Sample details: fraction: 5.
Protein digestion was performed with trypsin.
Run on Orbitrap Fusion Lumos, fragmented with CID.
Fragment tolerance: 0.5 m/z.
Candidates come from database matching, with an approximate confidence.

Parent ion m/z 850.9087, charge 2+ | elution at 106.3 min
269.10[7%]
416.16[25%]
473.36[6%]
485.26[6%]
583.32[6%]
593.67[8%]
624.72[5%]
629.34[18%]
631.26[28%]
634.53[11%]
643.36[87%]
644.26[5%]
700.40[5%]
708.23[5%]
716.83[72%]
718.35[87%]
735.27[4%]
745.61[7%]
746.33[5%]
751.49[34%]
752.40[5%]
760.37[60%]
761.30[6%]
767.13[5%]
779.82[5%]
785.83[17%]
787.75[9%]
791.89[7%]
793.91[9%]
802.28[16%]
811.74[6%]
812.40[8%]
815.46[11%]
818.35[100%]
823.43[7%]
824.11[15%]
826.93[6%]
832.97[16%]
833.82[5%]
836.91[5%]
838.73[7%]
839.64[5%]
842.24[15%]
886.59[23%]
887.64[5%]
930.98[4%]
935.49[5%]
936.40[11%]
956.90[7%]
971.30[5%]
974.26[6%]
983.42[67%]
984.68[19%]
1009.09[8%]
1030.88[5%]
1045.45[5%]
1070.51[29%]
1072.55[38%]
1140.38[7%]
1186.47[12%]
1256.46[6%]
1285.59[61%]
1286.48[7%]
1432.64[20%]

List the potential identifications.
[+229.1629]-TNWSPAGENVFSY
Confidence: 99%
Alternative assignments: n/a

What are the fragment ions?
y(2) 269.10, y(3) 416.16, y(5) 629.34, b(3) 631.26, b(4)-H2O 700.40, b(4) 718.35, b(5) 815.46, parent-H2O++ 842.24, b(6) or y(8) 886.59, y(9) 983.42, y(10) 1070.51, b(8) 1072.55, b(9) 1186.47, y(11) 1256.46, b(10) 1285.59, b(10) isotope 1286.48, b(11) 1432.64

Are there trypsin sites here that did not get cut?
No missed cleavages.

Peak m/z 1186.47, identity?
Identity of m/z 1186.47: b(9) - the first 9 residues (TNWSPAGEN), charge 1+.